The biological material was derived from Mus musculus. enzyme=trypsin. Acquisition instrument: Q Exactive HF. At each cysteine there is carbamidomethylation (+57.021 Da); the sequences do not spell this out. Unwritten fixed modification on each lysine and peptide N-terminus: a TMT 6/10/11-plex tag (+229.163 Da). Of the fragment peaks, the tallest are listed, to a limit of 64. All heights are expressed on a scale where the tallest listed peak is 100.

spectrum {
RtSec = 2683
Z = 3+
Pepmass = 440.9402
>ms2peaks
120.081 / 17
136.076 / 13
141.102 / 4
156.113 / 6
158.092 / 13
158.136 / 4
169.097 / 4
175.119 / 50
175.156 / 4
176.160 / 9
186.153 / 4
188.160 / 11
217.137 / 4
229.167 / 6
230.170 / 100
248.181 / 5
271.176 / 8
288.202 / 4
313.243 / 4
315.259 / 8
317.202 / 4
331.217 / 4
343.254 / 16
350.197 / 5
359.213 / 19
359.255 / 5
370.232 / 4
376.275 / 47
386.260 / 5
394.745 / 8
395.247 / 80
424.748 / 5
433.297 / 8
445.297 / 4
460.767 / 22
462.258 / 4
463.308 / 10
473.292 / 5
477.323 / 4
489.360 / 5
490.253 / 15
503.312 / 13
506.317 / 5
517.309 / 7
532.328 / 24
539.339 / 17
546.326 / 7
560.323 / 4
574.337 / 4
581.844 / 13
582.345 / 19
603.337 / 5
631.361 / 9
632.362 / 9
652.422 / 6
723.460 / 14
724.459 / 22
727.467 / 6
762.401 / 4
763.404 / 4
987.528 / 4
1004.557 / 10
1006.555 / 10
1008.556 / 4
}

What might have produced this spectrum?
* SKDMIIR, 0.99

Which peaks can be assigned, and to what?
intact tag at 230.170, b3^2 at 395.247, y1 at 175.119, y4 at 532.328, b4^2 at 460.767, y1-NH3 at 158.092, y2-NH3 at 271.176, b5^2 at 517.309, b1 at 317.202, y2 at 288.202

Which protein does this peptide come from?
Medium-chain acyl-CoA ligase ACSF2, mitochondrial (Acsf2, Q8VCW8), residues 509 to 515.

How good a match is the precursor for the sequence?
theoretical_mz=440.9406; error=-1.0 ppm.

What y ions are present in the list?
y1, y2 and y4.

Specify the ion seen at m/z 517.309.
Identity of m/z 517.309: b5^2 - the first 5 residues (SKDMI), charge 2+.